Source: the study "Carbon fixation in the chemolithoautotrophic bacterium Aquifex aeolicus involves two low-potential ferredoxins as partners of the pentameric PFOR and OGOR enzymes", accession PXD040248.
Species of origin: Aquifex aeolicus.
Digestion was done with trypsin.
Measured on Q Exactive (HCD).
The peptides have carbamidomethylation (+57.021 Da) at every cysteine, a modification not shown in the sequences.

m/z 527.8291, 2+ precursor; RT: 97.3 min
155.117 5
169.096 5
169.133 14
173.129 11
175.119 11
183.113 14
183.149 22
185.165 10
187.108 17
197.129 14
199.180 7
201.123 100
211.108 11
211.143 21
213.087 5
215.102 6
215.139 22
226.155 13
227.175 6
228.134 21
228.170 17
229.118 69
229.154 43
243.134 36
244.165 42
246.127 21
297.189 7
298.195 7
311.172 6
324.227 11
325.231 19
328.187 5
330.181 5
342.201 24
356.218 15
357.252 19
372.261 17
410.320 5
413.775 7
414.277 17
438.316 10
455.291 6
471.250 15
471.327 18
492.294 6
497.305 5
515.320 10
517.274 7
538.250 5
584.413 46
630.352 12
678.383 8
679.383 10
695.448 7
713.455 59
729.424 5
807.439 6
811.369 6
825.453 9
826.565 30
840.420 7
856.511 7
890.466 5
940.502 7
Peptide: DLLEIVKPK
How sure: confident, 99%
Chemical formula: C49H87N11O14; Monoisotopic mass: 1053.6434 Da; Precursor error: +0.2 ppm; Share of listed intensity explained: 50%; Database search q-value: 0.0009; Organism: Aquifex aeolicus
Identified fragments: 201.123 (a2); 229.118 (b2); 713.455 (y6); 584.413 (y5); 244.165 (y2); 243.134 (internal LE); 342.201 (b3); 215.139 (internal LE-CO); 471.327 (y4); 372.261 (y3); 228.170 (internal VK); 356.218 (internal LLE); 226.155 (y2-H2O); 211.108 (b2-H2O); 199.180 (internal LL-CO); 695.448 (y6-H2O); 413.775 (y7++); 227.175 (internal LL)